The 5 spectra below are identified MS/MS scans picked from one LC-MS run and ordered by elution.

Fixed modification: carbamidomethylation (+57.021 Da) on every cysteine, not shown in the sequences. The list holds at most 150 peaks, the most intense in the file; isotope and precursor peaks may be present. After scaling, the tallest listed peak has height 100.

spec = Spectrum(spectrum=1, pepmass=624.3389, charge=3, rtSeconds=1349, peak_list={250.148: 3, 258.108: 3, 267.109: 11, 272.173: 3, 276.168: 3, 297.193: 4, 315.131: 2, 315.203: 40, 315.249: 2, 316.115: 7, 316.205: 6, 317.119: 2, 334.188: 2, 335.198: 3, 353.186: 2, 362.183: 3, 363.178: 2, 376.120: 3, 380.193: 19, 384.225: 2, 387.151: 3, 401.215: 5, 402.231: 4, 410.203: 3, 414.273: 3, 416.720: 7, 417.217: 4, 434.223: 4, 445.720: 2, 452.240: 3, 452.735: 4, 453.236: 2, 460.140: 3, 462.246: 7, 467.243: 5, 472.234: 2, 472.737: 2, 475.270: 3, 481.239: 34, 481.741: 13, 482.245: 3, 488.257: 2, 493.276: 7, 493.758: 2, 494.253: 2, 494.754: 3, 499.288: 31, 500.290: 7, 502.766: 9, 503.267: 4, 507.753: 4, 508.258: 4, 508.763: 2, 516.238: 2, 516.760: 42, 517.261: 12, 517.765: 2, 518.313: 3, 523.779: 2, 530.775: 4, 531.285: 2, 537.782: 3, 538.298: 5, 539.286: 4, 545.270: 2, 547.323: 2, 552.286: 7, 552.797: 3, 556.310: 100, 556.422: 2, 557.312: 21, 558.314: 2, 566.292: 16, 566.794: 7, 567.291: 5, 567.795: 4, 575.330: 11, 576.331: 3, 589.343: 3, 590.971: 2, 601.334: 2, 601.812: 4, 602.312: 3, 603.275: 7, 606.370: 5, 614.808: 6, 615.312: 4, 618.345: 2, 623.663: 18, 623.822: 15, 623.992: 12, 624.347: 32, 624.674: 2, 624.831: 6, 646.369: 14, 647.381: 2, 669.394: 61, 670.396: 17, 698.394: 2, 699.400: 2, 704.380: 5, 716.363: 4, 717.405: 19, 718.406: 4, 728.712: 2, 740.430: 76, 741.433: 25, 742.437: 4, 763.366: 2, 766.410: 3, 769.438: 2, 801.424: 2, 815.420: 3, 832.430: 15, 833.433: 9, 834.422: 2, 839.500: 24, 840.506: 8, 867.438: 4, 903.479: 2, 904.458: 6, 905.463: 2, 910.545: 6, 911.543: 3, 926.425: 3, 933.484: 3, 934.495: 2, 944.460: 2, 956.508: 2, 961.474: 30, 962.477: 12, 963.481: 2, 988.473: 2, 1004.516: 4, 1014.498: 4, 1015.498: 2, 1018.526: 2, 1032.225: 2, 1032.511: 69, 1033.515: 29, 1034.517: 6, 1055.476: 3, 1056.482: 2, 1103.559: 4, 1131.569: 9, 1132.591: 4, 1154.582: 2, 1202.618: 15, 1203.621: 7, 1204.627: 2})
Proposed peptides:
- GAPHVLAADEAVAIGPSPAK, probability 99%
Mass error: +0.0 ppm
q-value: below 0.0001
Peak assignments: 250.148 y5++, 258.108 int AAD, 297.193 y3-H2O, 315.203 y3, 316.115 int ADE, 316.205 y3 M+1, 317.119 int ADE M+1, 334.188 int PHV, 335.198 y7++, 363.178 b4, 384.225 y4-H2O, 387.151 int AADE, 402.231 y4, 416.720 b9++, 462.246 b5, 472.234 b10-H2O++, 472.737 b10-H2O++ M+1, 481.239 b10++, 481.741 b10++ M+1, 482.245 b10++ M+2, 499.288 y5, 500.290 y5 M+1, 507.753 b11-H2O++, 508.258 b11-H2O++ M+1, 508.763 b11-H2O++ M+2, 516.760 b11++, 517.261 b11++ M+1, 517.765 b11++ M+2, 538.298 y6-H2O, 539.286 y6-NH3, 556.310 y6, 557.312 y6 M+1, 558.314 y6 M+2, 566.292 b12++, 566.794 b12++ M+1, 567.291 b12++ M+2, 567.795 b12++ M+3, 575.330 b6, 576.331 b6 M+1, 589.343 int PHVLAA, 601.812 b13++, 602.312 b13++ M+1, 646.369 b7, 669.394 y7, 670.396 y7 M+1, 699.400 b8-H2O, 717.405 b8, 718.406 b8 M+1, 740.430 y8, 741.433 y8 M+1, 742.437 y8 M+2, 832.430 b9, 833.433 b9 M+1, 839.500 y9, 840.506 y9 M+1, 933.484 a10, 934.495 a10 M+1, 961.474 b10, 962.477 b10 M+1, 963.481 b10 M+2, 1004.516 a11, 1014.498 b11-H2O, 1015.498 b11-H2O M+1, 1032.511 b11, 1033.515 b11 M+1, 1034.517 b11 M+2, 1202.618 b13, 1203.621 b13 M+1, 1204.627 b13 M+2

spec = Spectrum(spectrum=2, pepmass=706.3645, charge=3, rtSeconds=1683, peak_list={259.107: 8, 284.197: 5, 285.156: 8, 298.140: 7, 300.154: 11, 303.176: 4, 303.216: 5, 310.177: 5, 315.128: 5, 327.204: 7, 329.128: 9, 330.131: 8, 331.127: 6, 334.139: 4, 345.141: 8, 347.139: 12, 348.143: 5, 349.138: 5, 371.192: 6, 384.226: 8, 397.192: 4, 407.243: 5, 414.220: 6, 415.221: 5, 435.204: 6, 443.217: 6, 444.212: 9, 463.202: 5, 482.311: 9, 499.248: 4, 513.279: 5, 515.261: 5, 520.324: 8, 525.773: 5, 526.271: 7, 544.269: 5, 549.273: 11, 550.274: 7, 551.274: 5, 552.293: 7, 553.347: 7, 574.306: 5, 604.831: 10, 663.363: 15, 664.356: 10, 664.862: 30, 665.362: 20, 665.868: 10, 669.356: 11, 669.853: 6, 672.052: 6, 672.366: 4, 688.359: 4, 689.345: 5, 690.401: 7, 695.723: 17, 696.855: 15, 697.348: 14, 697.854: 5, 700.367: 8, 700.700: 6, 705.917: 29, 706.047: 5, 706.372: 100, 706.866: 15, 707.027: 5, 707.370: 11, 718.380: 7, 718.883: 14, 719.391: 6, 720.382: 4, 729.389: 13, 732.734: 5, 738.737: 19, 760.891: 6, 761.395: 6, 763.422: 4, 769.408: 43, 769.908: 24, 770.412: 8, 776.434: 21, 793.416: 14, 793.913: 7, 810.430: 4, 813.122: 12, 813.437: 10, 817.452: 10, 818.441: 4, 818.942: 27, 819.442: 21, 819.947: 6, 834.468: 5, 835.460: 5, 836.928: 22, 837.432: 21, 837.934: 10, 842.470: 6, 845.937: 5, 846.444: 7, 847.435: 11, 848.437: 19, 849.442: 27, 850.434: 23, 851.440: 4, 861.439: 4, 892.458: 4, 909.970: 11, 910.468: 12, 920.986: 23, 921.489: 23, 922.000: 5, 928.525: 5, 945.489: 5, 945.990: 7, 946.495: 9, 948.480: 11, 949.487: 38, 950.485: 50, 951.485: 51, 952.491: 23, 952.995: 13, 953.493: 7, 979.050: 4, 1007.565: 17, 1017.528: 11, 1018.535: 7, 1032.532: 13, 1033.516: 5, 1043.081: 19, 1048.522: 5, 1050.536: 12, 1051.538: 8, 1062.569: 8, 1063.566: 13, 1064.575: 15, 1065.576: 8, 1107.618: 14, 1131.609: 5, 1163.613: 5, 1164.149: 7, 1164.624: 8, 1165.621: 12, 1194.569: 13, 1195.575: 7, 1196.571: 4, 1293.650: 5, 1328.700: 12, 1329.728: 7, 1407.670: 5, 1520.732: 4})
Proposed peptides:
- EFGFVTVEGHGIDDGLIRR, probability 90%
Mass error: +0.7 ppm
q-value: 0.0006
Peak assignments: 259.107 b2-H2O, 334.139 b3, 414.220 y7-NH3++, 463.202 b4-H2O, 604.831 y11++, 669.356 y12++, 669.853 y12++ M+1, 700.367 prec-H2O+++, 700.700 prec-H2O+++ M+1, 718.883 y13++, 719.391 y13++ M+1, 760.891 y14-NH3++, 761.395 y14-NH3++ M+1, 769.408 y14++, 769.908 y14++ M+1, 770.412 y14++ M+2, 810.430 y15-NH3++, 818.942 y15++, 819.442 y15++ M+1, 819.947 y15++ M+2, 920.986 y17++, 921.489 y17++ M+1

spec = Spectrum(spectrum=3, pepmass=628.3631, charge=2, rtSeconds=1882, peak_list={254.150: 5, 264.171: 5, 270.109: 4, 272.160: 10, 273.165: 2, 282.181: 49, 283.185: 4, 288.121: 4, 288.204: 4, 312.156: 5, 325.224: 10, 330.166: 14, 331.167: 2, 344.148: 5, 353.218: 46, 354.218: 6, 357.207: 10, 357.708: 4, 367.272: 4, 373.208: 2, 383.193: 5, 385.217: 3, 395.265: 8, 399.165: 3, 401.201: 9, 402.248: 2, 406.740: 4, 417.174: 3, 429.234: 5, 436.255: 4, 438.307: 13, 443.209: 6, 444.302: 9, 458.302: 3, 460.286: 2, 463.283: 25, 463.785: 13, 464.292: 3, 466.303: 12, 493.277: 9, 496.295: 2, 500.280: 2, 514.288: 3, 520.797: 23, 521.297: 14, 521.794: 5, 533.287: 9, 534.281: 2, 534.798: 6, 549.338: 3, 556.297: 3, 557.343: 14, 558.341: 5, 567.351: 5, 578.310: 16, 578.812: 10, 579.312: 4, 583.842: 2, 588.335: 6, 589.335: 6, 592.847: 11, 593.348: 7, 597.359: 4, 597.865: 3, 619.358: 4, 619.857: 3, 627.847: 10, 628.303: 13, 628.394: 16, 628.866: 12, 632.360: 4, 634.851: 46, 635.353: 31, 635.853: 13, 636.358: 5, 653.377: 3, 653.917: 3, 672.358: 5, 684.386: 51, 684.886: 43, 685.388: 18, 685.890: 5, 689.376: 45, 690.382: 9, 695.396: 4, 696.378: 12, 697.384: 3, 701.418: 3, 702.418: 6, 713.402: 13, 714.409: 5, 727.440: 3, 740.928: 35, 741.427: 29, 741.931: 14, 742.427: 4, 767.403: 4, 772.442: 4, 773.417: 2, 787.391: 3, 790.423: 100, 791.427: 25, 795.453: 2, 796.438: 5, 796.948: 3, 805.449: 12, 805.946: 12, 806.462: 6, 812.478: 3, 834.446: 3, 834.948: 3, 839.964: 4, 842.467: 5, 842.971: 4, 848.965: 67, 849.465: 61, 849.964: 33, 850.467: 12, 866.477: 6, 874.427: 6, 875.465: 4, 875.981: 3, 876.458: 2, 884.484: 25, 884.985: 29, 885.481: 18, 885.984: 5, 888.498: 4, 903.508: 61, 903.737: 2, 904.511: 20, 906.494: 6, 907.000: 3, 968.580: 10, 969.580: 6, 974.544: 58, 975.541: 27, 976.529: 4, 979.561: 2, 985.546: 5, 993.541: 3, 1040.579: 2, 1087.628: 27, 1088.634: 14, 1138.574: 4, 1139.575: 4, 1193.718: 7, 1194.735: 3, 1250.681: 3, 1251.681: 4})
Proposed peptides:
- APLAITGVMNLR, probability 99%
Mass error: -0.1 ppm
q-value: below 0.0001
Peak assignments: 254.150 int ITG-H2O, 264.171 b3-H2O, 272.160 int ITG, 273.165 int ITG M+1, 282.181 b3, 283.185 b3 M+1, 288.204 y2, 325.224 a4, 353.218 b4, 354.218 b4 M+1, 385.217 y3-NH3, 395.265 int PLAI, 402.248 y3, 438.307 a5, 466.303 b5, 533.287 y4, 549.338 b6-H2O, 567.351 b6, 583.842 y11-H2O++, 592.847 y11++, 593.348 y11++ M+1, 619.358 prec-H2O++, 619.857 prec-H2O++ M+1, 632.360 y5, 689.376 y6, 690.382 y6 M+1, 790.423 y7, 791.427 y7 M+1, 903.508 y8, 904.511 y8 M+1, 974.544 y9, 975.541 y9 M+1, 1087.628 y10, 1088.634 y10 M+1
Likely also present: EGFTVLPYTSDDPITAR, charge 3, m/z 627.98; its peaks: 460.286 y4, 557.343 y5, 787.391 y7, 874.427 y8

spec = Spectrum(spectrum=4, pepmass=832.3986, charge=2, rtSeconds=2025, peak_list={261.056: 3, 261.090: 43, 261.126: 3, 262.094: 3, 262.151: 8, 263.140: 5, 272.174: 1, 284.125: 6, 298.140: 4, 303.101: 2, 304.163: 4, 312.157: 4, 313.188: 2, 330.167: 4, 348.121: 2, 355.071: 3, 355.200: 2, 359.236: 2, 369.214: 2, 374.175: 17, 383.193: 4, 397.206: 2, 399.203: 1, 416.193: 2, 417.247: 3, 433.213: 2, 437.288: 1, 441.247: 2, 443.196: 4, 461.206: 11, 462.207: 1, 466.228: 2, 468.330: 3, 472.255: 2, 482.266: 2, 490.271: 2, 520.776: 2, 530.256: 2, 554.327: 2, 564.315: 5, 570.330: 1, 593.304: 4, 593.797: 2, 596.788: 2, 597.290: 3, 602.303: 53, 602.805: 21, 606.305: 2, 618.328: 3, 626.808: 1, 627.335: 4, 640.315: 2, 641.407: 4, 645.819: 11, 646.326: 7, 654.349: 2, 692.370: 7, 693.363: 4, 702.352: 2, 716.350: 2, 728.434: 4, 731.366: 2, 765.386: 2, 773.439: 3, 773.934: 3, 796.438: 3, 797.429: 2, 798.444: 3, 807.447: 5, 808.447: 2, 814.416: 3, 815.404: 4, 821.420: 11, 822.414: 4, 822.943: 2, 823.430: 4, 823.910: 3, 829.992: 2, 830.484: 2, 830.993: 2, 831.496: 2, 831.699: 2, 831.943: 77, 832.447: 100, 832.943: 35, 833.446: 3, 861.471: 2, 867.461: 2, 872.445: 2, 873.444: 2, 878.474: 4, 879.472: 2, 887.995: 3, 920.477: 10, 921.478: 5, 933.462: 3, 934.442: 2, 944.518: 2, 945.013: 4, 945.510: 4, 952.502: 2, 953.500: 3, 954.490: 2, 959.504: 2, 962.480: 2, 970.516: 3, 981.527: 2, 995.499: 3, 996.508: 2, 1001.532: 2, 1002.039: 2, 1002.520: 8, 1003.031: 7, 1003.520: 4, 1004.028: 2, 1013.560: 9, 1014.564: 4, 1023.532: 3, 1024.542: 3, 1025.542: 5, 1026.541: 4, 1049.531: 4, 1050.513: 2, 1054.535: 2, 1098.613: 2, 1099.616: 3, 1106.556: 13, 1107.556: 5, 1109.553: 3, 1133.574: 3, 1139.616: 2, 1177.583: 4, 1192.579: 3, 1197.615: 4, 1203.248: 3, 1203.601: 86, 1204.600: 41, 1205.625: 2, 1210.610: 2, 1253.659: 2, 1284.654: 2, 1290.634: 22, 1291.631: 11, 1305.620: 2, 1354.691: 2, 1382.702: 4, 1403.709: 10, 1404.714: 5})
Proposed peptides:
- MELSPGEVEQFIER, probability 90%
Mass error: -5.8 ppm
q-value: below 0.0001
Peak assignments: 261.090 b2, 262.094 b2 M+1, 284.125 int PGE, 304.163 y2, 312.157 int ELS-H2O, 330.167 int ELS, 355.200 int LSPG, 374.175 b3, 383.193 int PGEV, 417.247 y3, 433.213 a4, 443.196 b4-H2O, 461.206 b4, 462.207 b4 M+1, 564.315 y4, 593.304 y10-H2O++, 593.797 y10-NH3++, 602.303 y10++, 602.805 y10++ M+1, 645.819 y11++, 646.326 y11++ M+1, 692.370 y5, 693.363 y12-H2O++, 821.420 y6, 920.477 y7, 921.478 y7 M+1, 1049.531 y8, 1106.556 y9, 1107.556 y9 M+1, 1203.601 y10, 1204.600 y10 M+1, 1290.634 y11, 1291.631 y11 M+1, 1403.709 y12, 1404.714 y12 M+1
Likely also present: VELAHGGTLFLDEVGDISPAVQVK, charge 3, m/z 832.12; its peaks: 728.434 y7, 765.386 b8, 878.474 b9, 1013.560 y10, 1025.542 b10, 1253.659 b12, 1382.702 b13

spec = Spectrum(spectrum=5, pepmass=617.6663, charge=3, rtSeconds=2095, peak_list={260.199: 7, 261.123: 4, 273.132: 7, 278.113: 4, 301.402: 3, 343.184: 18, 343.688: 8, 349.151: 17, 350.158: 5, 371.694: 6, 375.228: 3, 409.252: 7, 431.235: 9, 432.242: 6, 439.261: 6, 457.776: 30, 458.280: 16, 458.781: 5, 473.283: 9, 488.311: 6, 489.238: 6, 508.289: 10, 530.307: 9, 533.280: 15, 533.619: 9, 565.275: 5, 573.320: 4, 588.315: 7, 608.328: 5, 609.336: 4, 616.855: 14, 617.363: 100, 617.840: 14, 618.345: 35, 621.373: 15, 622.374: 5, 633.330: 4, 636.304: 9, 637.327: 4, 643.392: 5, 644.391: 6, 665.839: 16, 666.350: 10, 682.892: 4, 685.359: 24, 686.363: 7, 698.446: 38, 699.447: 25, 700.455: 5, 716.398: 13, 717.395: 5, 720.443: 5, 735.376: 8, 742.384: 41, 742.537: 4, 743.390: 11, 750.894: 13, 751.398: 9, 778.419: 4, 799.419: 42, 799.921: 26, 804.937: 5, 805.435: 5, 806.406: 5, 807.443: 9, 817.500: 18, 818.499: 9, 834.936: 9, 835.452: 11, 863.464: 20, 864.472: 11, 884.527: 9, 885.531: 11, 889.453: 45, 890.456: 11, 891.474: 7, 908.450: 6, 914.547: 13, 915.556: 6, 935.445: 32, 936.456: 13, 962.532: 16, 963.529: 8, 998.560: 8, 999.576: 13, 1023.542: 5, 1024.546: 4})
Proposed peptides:
- KVPYLDFVFGPDNIAR, probability 90%
Mass error: +2.4 ppm
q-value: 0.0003
Peak assignments: 343.184 y6++, 343.688 y6++ M+1, 371.694 y7++, 473.283 y4, 588.315 y5, 636.304 int PYLDF, 685.359 y6, 686.363 y6 M+1, 716.398 b6, 717.395 b6 M+1, 742.384 y7, 743.390 y7 M+1, 863.464 b7, 864.472 b7 M+1, 889.453 y8, 890.456 y8 M+1, 962.532 b8, 963.529 b8 M+1

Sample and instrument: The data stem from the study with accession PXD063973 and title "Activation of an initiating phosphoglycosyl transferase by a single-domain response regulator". The analysed material came from Myxococcus xanthus DK 1622. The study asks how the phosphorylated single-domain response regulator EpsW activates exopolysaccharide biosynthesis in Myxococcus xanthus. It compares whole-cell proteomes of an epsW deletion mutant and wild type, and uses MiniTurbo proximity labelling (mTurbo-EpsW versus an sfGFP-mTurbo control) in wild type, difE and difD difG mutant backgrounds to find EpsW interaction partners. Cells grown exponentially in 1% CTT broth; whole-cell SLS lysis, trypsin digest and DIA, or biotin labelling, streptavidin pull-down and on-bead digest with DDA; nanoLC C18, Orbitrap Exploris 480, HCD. Recorded for this sample: strain: DK1622 background; material: cells. Cleavage enzyme: trypsin. The peptide ions were fragmented by HCD; the mass spectrometer was Orbitrap Exploris 480.